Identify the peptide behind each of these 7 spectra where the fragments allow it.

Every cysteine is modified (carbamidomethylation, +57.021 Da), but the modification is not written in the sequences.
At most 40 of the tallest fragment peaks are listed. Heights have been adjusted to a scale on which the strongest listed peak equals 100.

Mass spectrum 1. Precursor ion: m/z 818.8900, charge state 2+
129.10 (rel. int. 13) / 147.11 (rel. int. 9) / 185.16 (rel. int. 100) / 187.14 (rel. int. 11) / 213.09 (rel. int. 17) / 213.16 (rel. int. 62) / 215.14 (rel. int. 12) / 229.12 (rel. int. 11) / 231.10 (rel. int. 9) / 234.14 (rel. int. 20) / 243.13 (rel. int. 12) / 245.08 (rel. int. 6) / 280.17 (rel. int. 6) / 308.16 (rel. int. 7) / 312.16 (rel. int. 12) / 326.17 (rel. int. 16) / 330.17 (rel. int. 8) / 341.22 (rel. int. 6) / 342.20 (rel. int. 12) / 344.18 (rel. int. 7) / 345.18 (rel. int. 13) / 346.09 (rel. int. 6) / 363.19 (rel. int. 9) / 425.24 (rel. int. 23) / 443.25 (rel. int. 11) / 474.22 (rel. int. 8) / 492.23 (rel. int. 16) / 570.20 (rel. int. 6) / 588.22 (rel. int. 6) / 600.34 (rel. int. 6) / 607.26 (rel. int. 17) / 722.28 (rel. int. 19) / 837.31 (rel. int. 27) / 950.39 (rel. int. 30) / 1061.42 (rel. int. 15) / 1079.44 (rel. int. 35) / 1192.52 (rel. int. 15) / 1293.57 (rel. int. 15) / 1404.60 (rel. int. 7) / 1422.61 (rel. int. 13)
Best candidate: IVETIELDDDEESK selected as M+2
P(correct): 99%
Ions assigned:
129.10 (rel. int. 13) "y1-H2O+" / 147.11 (rel. int. 9) "y1+" / 185.16 (rel. int. 100) "a2+" / 187.14 (rel. int. 11) "internal TI-CO" / 213.09 (rel. int. 17) "internal ET-H2O" / 213.16 (rel. int. 62) "b2+" / 215.14 (rel. int. 12) "internal TI" / 229.12 (rel. int. 11) "internal VE" / 231.10 (rel. int. 9) "internal ET" / 234.14 (rel. int. 20) "y2+" / 243.13 (rel. int. 12) "internal IE" / 245.08 (rel. int. 6) "internal DE" / 280.17 (rel. int. 6) "?" / 308.16 (rel. int. 7) "?" / 312.16 (rel. int. 12) "internal VET-H2O" / 326.17 (rel. int. 16) "internal ETI-H2O" / 330.17 (rel. int. 8) "internal VET" / 341.22 (rel. int. 6) "?" / 342.20 (rel. int. 12) "b3+" / 344.18 (rel. int. 7) "internal ETI" / 345.18 (rel. int. 13) "y3-H2O+" / 346.09 (rel. int. 6) "internal DDD" / 363.19 (rel. int. 9) "y3+" / 425.24 (rel. int. 23) "b4-H2O+" / 443.25 (rel. int. 11) "b4+" / 474.22 (rel. int. 8) "y4-H2O+" / 492.23 (rel. int. 16) "y4+" / 570.20 (rel. int. 6) "?" / 588.22 (rel. int. 6) "?" / 600.34 (rel. int. 6) "?" / 607.26 (rel. int. 17) "y5+" / 722.28 (rel. int. 19) "y6+" / 837.31 (rel. int. 27) "y7+" / 950.39 (rel. int. 30) "y8+" / 1061.42 (rel. int. 15) "y9-H2O+" / 1079.44 (rel. int. 35) "y9+" / 1192.52 (rel. int. 15) "y10+" / 1293.57 (rel. int. 15) "y11+" / 1404.60 (rel. int. 7) "y12-H2O+" / 1422.61 (rel. int. 13) "y12+"

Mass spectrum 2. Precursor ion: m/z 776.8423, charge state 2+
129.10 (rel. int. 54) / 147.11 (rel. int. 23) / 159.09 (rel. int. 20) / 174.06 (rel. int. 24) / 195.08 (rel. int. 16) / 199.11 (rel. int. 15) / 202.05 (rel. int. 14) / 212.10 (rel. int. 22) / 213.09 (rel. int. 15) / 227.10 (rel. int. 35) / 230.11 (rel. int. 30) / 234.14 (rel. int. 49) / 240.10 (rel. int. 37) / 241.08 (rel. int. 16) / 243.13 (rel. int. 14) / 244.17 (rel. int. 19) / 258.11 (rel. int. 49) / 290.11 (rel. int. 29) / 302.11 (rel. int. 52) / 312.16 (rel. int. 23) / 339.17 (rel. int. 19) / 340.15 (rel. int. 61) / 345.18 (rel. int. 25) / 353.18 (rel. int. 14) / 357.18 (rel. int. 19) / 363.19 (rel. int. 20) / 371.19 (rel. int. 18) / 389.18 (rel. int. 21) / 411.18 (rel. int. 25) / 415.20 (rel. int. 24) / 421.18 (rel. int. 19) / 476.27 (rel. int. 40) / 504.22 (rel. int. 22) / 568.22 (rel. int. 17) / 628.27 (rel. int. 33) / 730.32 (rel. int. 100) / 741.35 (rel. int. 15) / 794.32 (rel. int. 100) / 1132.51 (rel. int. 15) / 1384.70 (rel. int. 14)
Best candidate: QEVAW(+31.99)IPEM(+15.99)CNK
P(correct): 90%
Ions assigned:
129.10 (rel. int. 54) "y1-H2O+" / 147.11 (rel. int. 23) "y1+" / 159.09 (rel. int. 20) "immonium W" / 174.06 (rel. int. 24) "?" / 195.08 (rel. int. 16) "?" / 199.11 (rel. int. 15) "internal PE-CO" / 202.05 (rel. int. 14) "?" / 212.10 (rel. int. 22) "?" / 213.09 (rel. int. 15) "?" / 227.10 (rel. int. 35) "internal PE" / 230.11 (rel. int. 30) "a2+" / 234.14 (rel. int. 49) "?" / 240.10 (rel. int. 37) "b2-H2O+" / 241.08 (rel. int. 16) "b2-NH3+" / 243.13 (rel. int. 14) "?" / 244.17 (rel. int. 19) "?" / 258.11 (rel. int. 49) "b2+" / 290.11 (rel. int. 29) "internal AW(+31.99)" / 302.11 (rel. int. 52) "?" / 312.16 (rel. int. 23) "?" / 339.17 (rel. int. 19) "b3-H2O+" / 340.15 (rel. int. 61) "b3-NH3+" / 345.18 (rel. int. 25) "?" / 353.18 (rel. int. 14) "?" / 357.18 (rel. int. 19) "b3+" / 363.19 (rel. int. 20) "?" / 371.19 (rel. int. 18) "?" / 389.18 (rel. int. 21) "internal VAW(+31.99)" / 411.18 (rel. int. 25) "b4-NH3+" / 415.20 (rel. int. 24) "?" / 421.18 (rel. int. 19) "y3+" / 476.27 (rel. int. 40) "?" / 504.22 (rel. int. 22) "y4-CH4SO+" / 568.22 (rel. int. 17) "y4+" / 628.27 (rel. int. 33) "b5-H2O+" / 730.32 (rel. int. 100) "y6-CH4SO+" / 741.35 (rel. int. 15) "b6-H2O+" / 794.32 (rel. int. 100) "y6+" / 1132.51 (rel. int. 15) "b9+" / 1384.70 (rel. int. 14) "?"

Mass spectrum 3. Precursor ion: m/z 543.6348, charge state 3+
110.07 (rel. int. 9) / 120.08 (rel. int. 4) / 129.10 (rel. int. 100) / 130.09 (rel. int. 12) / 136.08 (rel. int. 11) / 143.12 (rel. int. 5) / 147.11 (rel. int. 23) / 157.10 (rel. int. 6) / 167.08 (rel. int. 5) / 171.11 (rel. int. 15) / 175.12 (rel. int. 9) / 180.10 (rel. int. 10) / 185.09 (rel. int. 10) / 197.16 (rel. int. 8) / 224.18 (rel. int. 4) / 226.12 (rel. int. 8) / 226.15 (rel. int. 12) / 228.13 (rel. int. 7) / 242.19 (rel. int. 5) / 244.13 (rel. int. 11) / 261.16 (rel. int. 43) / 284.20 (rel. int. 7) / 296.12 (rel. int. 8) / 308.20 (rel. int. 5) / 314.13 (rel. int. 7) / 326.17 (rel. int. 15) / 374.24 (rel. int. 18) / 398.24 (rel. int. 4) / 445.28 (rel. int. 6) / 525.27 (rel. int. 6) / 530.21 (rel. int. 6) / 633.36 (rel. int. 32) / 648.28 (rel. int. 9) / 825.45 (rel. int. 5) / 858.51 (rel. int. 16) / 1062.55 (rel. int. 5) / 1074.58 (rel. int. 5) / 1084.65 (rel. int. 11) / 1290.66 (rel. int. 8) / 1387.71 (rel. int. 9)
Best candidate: unknown

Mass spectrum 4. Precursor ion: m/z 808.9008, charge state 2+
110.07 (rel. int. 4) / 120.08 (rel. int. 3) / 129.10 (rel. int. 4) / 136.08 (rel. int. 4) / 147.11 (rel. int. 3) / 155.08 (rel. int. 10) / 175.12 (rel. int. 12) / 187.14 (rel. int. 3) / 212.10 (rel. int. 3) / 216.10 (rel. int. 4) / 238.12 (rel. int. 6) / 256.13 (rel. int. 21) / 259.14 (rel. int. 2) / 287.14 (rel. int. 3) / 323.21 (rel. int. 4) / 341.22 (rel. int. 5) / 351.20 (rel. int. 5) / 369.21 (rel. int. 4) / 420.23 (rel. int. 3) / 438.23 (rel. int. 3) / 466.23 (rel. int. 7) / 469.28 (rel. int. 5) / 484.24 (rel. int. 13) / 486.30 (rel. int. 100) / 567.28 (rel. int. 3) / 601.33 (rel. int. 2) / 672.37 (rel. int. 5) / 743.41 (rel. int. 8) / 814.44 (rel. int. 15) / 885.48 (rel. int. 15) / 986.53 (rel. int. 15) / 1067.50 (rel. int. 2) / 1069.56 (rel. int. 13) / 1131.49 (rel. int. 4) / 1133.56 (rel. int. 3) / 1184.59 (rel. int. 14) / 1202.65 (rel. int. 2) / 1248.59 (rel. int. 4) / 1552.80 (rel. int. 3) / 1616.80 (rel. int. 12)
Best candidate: PGTLDM(+15.99)TAAAADPLTR
P(correct): 99%
Ions assigned:
110.07 (rel. int. 4) "?" / 120.08 (rel. int. 3) "?" / 129.10 (rel. int. 4) "?" / 136.08 (rel. int. 4) "?" / 147.11 (rel. int. 3) "?" / 155.08 (rel. int. 10) "b2+" / 175.12 (rel. int. 12) "y1+" / 187.14 (rel. int. 3) "?" / 212.10 (rel. int. 3) "?" / 216.10 (rel. int. 4) "?" / 238.12 (rel. int. 6) "b3-H2O+" / 256.13 (rel. int. 21) "b3+" / 259.14 (rel. int. 2) "y2-NH3+" / 287.14 (rel. int. 3) "?" / 323.21 (rel. int. 4) "?" / 341.22 (rel. int. 5) "a4+" / 351.20 (rel. int. 5) "b4-H2O+" / 369.21 (rel. int. 4) "b4+" / 420.23 (rel. int. 3) "?" / 438.23 (rel. int. 3) "?" / 466.23 (rel. int. 7) "b5-H2O+" / 469.28 (rel. int. 5) "y4-NH3+" / 484.24 (rel. int. 13) "b5+" / 486.30 (rel. int. 100) "y4+" / 567.28 (rel. int. 3) "b6-CH4SO+" / 601.33 (rel. int. 2) "y5+" / 672.37 (rel. int. 5) "y6+" / 743.41 (rel. int. 8) "y7+" / 814.44 (rel. int. 15) "y8+" / 885.48 (rel. int. 15) "y9+" / 986.53 (rel. int. 15) "y10+" / 1067.50 (rel. int. 2) "b12-CH4SO+" / 1069.56 (rel. int. 13) "y11-CH4SO+" / 1131.49 (rel. int. 4) "b12+" / 1133.56 (rel. int. 3) "y11+" / 1184.59 (rel. int. 14) "y12-CH4SO+" / 1202.65 (rel. int. 2) "?" / 1248.59 (rel. int. 4) "y12+" / 1552.80 (rel. int. 3) "?" / 1616.80 (rel. int. 12) "p+"

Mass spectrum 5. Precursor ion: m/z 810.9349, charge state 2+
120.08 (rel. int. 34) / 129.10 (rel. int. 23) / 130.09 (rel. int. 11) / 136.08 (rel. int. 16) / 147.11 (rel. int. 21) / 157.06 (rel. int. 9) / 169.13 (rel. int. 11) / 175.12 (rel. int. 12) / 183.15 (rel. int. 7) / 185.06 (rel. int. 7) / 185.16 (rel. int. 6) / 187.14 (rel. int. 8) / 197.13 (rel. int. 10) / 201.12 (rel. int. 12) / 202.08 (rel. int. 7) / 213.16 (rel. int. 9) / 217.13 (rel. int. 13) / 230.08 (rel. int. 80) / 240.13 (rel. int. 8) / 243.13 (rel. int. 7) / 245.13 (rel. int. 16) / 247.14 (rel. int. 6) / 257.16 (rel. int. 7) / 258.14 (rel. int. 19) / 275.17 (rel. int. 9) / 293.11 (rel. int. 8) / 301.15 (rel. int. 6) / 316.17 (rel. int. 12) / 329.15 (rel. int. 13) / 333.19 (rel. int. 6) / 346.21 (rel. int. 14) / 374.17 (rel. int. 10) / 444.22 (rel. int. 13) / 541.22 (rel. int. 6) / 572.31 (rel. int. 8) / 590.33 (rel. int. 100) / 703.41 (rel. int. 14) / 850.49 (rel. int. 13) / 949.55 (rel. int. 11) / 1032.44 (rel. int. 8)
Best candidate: N(+0.98)NVTELVFIPFAQK
P(correct): 55%
Next best: NN(+0.98)VTELVFIPFAQK - 40%
Ions assigned, assuming the first:
120.08 (rel. int. 34) "immonium F" / 129.10 (rel. int. 23) "y1-H2O+" / 130.09 (rel. int. 11) "y1-NH3+" / 136.08 (rel. int. 16) "?" / 147.11 (rel. int. 21) "y1+" / 157.06 (rel. int. 9) "?" / 169.13 (rel. int. 11) "?" / 175.12 (rel. int. 12) "?" / 183.15 (rel. int. 7) "?" / 185.06 (rel. int. 7) "?" / 185.16 (rel. int. 6) "internal LV-CO" / 187.14 (rel. int. 8) "?" / 197.13 (rel. int. 10) "?" / 201.12 (rel. int. 12) "internal VT" / 202.08 (rel. int. 7) "a2+" / 213.16 (rel. int. 9) "internal LV" / 217.13 (rel. int. 13) "internal PF-CO" / 230.08 (rel. int. 80) "b2+" / 240.13 (rel. int. 8) "?" / 243.13 (rel. int. 7) "internal EL" / 245.13 (rel. int. 16) "internal PF" / 247.14 (rel. int. 6) "internal VF" / 257.16 (rel. int. 7) "y2-H2O+" / 258.14 (rel. int. 19) "y2-NH3+" / 275.17 (rel. int. 9) "y2+" / 293.11 (rel. int. 8) "?" / 301.15 (rel. int. 6) "a3+" / 316.17 (rel. int. 12) "internal PFA" / 329.15 (rel. int. 13) "b3+" / 333.19 (rel. int. 6) "?" / 346.21 (rel. int. 14) "y3+" / 374.17 (rel. int. 10) "?" / 444.22 (rel. int. 13) "internal PFAQ" / 541.22 (rel. int. 6) "b5-H2O+" / 572.31 (rel. int. 8) "?" / 590.33 (rel. int. 100) "y5+" / 703.41 (rel. int. 14) "y6+" / 850.49 (rel. int. 13) "y7+" / 949.55 (rel. int. 11) "y8+" / 1032.44 (rel. int. 8) "?"

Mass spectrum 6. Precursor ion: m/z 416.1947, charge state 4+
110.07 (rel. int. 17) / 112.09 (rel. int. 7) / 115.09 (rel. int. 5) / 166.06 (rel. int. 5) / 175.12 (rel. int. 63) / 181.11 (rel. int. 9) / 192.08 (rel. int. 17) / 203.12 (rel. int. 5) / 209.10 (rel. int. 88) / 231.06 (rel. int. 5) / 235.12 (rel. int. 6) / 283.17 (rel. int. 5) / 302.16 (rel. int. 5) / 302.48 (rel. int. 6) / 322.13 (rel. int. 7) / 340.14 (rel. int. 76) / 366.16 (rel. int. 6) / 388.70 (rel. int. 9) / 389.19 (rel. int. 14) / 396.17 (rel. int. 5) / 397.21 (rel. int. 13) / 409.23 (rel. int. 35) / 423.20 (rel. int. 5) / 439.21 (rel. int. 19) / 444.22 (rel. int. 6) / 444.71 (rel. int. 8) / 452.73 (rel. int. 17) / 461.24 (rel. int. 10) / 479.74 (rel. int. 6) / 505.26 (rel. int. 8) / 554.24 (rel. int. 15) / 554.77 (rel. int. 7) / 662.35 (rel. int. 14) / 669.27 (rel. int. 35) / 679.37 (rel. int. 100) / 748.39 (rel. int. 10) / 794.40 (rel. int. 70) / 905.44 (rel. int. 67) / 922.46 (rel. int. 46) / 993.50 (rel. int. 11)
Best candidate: AHMVDDAQN(+0.98)NRPHR
P(correct): 85%
Next best: AHMVDDAQNN(+0.98)RPHR - 5%
Ions assigned, assuming the first:
110.07 (rel. int. 17) "immonium H" / 112.09 (rel. int. 7) "immonium R-NH3" / 115.09 (rel. int. 5) "?" / 166.06 (rel. int. 5) "?" / 175.12 (rel. int. 63) "y1+" / 181.11 (rel. int. 9) "a2+" / 192.08 (rel. int. 17) "?" / 203.12 (rel. int. 5) "?" / 209.10 (rel. int. 88) "b2+" / 231.06 (rel. int. 5) "internal DD" / 235.12 (rel. int. 6) "internal PH" / 283.17 (rel. int. 5) "y4++" / 302.16 (rel. int. 5) "?" / 302.48 (rel. int. 6) "?" / 322.13 (rel. int. 7) "b3-H2O+" / 340.14 (rel. int. 76) "b3+" / 366.16 (rel. int. 6) "?" / 388.70 (rel. int. 9) "?" / 389.19 (rel. int. 14) "y6-NH3++" / 396.17 (rel. int. 5) "?" / 397.21 (rel. int. 13) "?" / 409.23 (rel. int. 35) "y3+" / 423.20 (rel. int. 5) "?" / 439.21 (rel. int. 19) "b4+" / 444.22 (rel. int. 6) "?" / 444.71 (rel. int. 8) "?" / 452.73 (rel. int. 17) "?" / 461.24 (rel. int. 10) "?" / 479.74 (rel. int. 6) "?" / 505.26 (rel. int. 8) "internal NRPH" / 554.24 (rel. int. 15) "b5+" / 554.77 (rel. int. 7) "y9++" / 662.35 (rel. int. 14) "y5-NH3+" / 669.27 (rel. int. 35) "b6+" / 679.37 (rel. int. 100) "y5+" / 748.39 (rel. int. 10) "?" / 794.40 (rel. int. 70) "y6+" / 905.44 (rel. int. 67) "y7-NH3+" / 922.46 (rel. int. 46) "y7+" / 993.50 (rel. int. 11) "y8+"

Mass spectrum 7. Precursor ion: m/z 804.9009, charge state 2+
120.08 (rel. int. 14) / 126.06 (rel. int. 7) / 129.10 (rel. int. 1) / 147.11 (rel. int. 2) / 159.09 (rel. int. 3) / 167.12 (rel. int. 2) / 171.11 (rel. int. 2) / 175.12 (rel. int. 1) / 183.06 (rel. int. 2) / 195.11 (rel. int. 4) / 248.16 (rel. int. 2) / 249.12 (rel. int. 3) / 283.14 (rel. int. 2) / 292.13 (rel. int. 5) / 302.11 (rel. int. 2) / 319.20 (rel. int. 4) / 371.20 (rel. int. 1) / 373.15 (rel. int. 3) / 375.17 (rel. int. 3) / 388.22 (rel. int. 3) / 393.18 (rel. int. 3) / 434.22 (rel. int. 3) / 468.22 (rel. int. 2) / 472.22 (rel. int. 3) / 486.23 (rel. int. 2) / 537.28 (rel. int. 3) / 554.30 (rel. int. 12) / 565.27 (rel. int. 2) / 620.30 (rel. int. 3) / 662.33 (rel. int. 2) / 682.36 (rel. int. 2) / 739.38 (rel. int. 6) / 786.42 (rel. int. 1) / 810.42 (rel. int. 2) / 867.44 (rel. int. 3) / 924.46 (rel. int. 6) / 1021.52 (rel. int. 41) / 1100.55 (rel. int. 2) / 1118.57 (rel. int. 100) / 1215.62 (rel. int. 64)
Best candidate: SGFTPPPGGAGGAPPAGGR selected as M+1
P(correct): 99%
Ions assigned:
120.08 (rel. int. 14) "immonium F" / 126.06 (rel. int. 7) "?" / 129.10 (rel. int. 1) "?" / 147.11 (rel. int. 2) "?" / 159.09 (rel. int. 3) "?" / 167.12 (rel. int. 2) "internal PP-CO" / 171.11 (rel. int. 2) "?" / 175.12 (rel. int. 1) "y1+" / 183.06 (rel. int. 2) "?" / 195.11 (rel. int. 4) "internal PP" / 248.16 (rel. int. 2) "?" / 249.12 (rel. int. 3) "internal FT" / 283.14 (rel. int. 2) "internal PGGA" / 292.13 (rel. int. 5) "b3+" / 302.11 (rel. int. 2) "?" / 319.20 (rel. int. 4) "?" / 371.20 (rel. int. 1) "?" / 373.15 (rel. int. 3) "?" / 375.17 (rel. int. 3) "b4-H2O+" / 388.22 (rel. int. 3) "?" / 393.18 (rel. int. 3) "b4+" / 434.22 (rel. int. 3) "y11++" / 468.22 (rel. int. 2) "?" / 472.22 (rel. int. 3) "b5-H2O+" / 486.23 (rel. int. 2) "?" / 537.28 (rel. int. 3) "y6-NH3+" / 554.30 (rel. int. 12) "y6+" / 565.27 (rel. int. 2) "?" / 620.30 (rel. int. 3) "?" / 662.33 (rel. int. 2) "?" / 682.36 (rel. int. 2) "y8+" / 739.38 (rel. int. 6) "y9+" / 786.42 (rel. int. 1) "?" / 810.42 (rel. int. 2) "y10+" / 867.44 (rel. int. 3) "y11+" / 924.46 (rel. int. 6) "y12+" / 1021.52 (rel. int. 41) "y13+" / 1100.55 (rel. int. 2) "?" / 1118.57 (rel. int. 100) "y14+" / 1215.62 (rel. int. 64) "y15+"

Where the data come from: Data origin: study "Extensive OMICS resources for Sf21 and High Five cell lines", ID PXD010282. The study covers Spodoptera frugiperda and Trichoplusia ni. For digestion, trypsin was used. The peak lists were processed by MaxQuant, which moves fragments of known charge to their 1+ m/z.